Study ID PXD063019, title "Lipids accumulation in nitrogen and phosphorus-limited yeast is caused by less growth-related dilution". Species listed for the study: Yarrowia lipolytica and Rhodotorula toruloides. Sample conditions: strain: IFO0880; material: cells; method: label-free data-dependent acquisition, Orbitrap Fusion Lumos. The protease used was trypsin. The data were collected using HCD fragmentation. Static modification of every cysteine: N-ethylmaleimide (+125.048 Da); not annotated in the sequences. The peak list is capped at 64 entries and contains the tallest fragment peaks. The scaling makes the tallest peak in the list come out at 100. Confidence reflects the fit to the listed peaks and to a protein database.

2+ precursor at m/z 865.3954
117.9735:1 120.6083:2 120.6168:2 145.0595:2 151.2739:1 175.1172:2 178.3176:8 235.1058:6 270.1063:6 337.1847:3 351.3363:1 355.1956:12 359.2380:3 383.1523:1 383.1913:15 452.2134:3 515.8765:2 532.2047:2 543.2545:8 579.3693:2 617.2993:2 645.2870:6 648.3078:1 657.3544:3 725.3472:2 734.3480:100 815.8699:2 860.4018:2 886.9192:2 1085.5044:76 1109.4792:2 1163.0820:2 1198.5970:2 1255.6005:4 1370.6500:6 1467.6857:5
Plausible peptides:
  DFPN[Deamidated]GIPQCGTDALR: 0.98
Theoretical neutral mass: 1728.7777 Da | Order not shown by the fragments: D1-F2, P7-Q8, C9-D12, A13-L14
Fragment matches: 175.1172: y1+, 235.1058: a2+, 270.1063: internal PN[Deamidated]G, 359.2380: y3+, 383.1913: internal PN[Deamidated]GI, 532.2047: b5+, 543.2545: y9++, 645.2870: b6+, 725.3472: y13-H2O++, 734.3480: y13++, 860.4018: y7+, 1085.5044: y9+, 1198.5970: y10+, 1255.6005: y11+, 1370.6500: y12+, 1467.6857: y13+